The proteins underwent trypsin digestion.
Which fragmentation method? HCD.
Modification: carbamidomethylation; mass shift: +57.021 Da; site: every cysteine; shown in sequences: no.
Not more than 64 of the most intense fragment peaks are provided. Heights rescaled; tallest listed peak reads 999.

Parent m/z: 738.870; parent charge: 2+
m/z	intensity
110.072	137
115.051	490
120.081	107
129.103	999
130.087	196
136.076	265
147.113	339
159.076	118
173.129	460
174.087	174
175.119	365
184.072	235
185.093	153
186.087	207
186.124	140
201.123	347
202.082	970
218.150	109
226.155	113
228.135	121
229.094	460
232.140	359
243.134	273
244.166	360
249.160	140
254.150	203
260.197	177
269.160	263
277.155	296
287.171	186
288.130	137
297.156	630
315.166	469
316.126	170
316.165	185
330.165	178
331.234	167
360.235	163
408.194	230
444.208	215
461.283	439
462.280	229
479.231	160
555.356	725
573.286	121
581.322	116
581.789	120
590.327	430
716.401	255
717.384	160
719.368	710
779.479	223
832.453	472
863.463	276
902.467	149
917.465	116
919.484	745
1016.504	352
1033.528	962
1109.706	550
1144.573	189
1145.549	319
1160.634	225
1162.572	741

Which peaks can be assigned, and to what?
115.051: b1 | 173.129: int. SL-CO | 174.087: a2 | 175.119: y1 | 184.072: b2-H2O | 186.124: int. KG | 201.123: int. SL | 202.082: b2 | 232.140: y2 | 243.134: int. LE | 287.171: a3 | 297.156: b3-H2O | 315.166: b3 | 330.165: int. SLE | 360.235: y3 | 444.208: b4 | 461.283: y4 | 581.789: y10^2 | 590.327: y5 | 719.368: y6 | 832.453: y7 | 919.484: y8 | 1016.504: y9-NH3 | 1033.528: y9 | 1145.549: y10-NH3 | 1162.572: y10

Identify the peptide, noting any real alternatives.
(carb)-ASLENSLEETKGR 99%

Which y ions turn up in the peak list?
y1, y2, y3, y4, y5, y6, y7, y8, y9 and y10.

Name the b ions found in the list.
b1, b2, b3 and b4.